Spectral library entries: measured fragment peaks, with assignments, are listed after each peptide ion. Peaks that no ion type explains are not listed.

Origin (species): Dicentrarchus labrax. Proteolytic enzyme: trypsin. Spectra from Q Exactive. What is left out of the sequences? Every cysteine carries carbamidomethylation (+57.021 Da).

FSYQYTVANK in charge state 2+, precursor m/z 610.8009
- ion 101.071: 0.133 <imm(Q)>
- ion 120.081: 1.000 <imm(F)>
- ion 129.102: 0.283 <y1-H2O+>
- ion 130.086: 0.133 <y1-NH3+>
- ion 136.076: 0.991 <imm(Y)>
- ion 147.113: 0.137 <y1+>
- ion 183.113: 0.053 <TV-H2O internal>
- ion 186.087: 0.053 <AN internal>
- ion 201.123: 0.058 <TV internal>
- ion 207.113: 0.265 <a2+>
- ion 217.097: 0.054 <b2-H2O+>
- ion 223.108: 0.069 <SY-CO internal>
- ion 235.108: 0.201 <b2+>
- ion 244.129: 0.037 <y2-NH3+>
- ion 251.102: 0.042 <SY internal>
- ion 261.156: 0.202 <y2+>
- ion 272.161: 0.047 <TVA internal>
- ion 292.129: 0.207 <YQ internal>
- ion 332.192: 0.138 <y3+>
- ion 380.160: 0.061 <b3-H2O+>
- ion 431.261: 0.148 <y4+>
- ion 532.310: 0.156 <y5+>
- ion 695.372: 0.281 <y6+>
- ion 806.404: 0.113 <y7-NH3+>
- ion 823.429: 0.113 <y7+>
Assignment confidence: 0.99